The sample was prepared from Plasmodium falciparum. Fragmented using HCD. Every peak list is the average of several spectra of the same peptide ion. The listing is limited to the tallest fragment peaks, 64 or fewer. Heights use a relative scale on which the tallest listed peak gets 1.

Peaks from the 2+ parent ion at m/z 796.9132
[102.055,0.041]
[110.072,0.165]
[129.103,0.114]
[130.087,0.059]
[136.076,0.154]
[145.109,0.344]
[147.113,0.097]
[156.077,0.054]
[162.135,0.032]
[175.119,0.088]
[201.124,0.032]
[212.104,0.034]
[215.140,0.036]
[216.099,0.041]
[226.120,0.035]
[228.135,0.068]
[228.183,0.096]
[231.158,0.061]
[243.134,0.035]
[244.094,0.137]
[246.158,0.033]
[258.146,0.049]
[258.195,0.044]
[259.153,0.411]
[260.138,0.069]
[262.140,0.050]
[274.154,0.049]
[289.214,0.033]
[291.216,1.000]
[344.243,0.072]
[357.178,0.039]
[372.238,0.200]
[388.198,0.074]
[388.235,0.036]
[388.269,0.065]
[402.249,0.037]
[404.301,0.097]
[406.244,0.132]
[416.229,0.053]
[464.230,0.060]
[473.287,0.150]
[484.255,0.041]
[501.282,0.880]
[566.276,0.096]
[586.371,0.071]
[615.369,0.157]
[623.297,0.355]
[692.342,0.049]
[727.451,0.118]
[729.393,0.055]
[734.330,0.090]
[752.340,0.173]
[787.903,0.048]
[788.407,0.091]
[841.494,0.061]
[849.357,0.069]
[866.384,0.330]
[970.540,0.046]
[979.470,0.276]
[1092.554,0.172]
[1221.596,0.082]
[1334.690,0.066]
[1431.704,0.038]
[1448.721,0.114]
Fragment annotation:
- 102.055: imm E
- 145.109: intact tag
- 215.140: internal LE-CO
- 216.099: internal NE-CO
- 228.135: internal LN
- 231.158: a1
- 243.134: internal LE
- 244.094: internal NE
- 259.153: b1
- 291.216: y1
- 344.243: a2
- 357.178: internal LNE
- 372.238: b2
- 388.235: y2-H2O
- 406.244: y2
- 473.287: a3
- 484.255: b3-NH3
- 501.282: b3
- 566.276: y3
- 623.297: y4
- 727.451: b5
- 734.330: y5-H2O
- 752.340: y5
- 788.407: precursor-NH3^2
- 841.494: b6
- 849.357: y6-NH3
- 866.384: y6
- 970.540: b7
- 979.470: y7
- 1092.554: y8
- 1221.596: y9
- 1334.690: y10
Interpretation: (itraq4)-NLELLNEGC(cam)DK(itraq4)
How sure: high
Calculated monoisotopic mass: 1591.8119 Da
Explained intensity: 72%
Order not shown by the fragments: none